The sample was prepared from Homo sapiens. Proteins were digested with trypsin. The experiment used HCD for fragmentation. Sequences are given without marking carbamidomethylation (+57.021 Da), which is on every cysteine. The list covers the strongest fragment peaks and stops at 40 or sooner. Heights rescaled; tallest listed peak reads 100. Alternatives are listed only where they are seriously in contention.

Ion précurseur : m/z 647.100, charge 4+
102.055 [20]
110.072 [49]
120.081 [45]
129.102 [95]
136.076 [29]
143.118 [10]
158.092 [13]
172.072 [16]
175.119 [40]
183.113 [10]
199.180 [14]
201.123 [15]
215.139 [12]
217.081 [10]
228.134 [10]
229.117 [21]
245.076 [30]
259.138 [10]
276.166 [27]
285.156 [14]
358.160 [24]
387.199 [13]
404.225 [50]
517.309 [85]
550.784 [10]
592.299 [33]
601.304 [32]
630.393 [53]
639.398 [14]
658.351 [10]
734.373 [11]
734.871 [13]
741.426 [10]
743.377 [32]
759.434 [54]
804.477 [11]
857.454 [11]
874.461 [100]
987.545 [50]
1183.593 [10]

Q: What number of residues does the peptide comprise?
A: Number of residues: 23.

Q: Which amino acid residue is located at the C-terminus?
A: Arginine, i.e. R.

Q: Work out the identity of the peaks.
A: y1 +R (175.119) | y2 +T (276.166) | y3 +Q (404.225) | y4 +L (517.309) | y5 +L (630.393) | y6 +E (759.434) | y7 +D (874.461) | y8 +L (987.545) | b5 (639.398) | b10²⁺ (550.784) | b11²⁺ +T (601.304) | b14²⁺ +ING (743.377) | y1-NH3 (158.092) | y2-NH3 (259.138) | y3-NH3 (387.199) | y6-H2O (741.426) | b11-H2O (1183.593) | b11-H2O²⁺ (592.299) | b14-H2O²⁺ (734.373) | b14-NH3²⁺ (734.871) | int NG (172.072) | int LD-CO (201.123) | int TI (215.139) | int DE-CO (217.081) | int IN (228.134) | int LD (229.117) | int DE (245.076) | int ING (285.156) | int LDE (358.160) | E immonium (102.055) | H immonium (110.072) | F immonium (120.081)

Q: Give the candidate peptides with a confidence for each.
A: KLFIHSMGEGTINGLLDELLQTR
Reliability: very strong, 99%

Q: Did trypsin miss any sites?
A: 1 altogether: after K1.

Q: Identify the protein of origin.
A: Caspase recruitment domain-containing protein 16 (CARD16, Q5EG05), residues 11 to 33.